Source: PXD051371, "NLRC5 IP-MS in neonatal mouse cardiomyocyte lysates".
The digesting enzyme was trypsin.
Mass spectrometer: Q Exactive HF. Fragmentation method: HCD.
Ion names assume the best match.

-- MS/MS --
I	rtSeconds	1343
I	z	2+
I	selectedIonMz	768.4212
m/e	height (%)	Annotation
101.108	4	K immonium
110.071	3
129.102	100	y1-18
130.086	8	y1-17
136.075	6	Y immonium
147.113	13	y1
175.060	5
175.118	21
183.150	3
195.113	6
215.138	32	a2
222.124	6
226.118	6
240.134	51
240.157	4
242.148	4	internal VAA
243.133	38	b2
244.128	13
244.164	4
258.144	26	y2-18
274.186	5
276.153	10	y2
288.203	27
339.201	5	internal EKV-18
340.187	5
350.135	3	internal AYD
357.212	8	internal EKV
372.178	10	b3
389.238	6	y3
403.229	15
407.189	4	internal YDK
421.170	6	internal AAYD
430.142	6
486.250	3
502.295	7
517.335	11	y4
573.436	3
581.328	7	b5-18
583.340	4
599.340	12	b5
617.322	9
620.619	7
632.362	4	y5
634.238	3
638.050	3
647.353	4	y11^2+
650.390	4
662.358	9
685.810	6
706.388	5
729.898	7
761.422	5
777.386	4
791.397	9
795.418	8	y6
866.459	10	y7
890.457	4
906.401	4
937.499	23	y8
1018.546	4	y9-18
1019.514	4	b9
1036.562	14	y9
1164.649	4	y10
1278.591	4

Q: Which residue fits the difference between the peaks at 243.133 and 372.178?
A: The separation is 129.045, consistent with glutamate (E) at residue mass 129.043.

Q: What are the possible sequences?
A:
#1 LEEKVAAYDKLEK - very strong, 99%

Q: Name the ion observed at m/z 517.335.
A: That's y4 at m/z 517.335, in other words the last 4 residues (KLEK), charge 1+.

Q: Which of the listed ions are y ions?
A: y1, y2, y3, y4, y5, y6, y7, y8, y9, y10 and y11.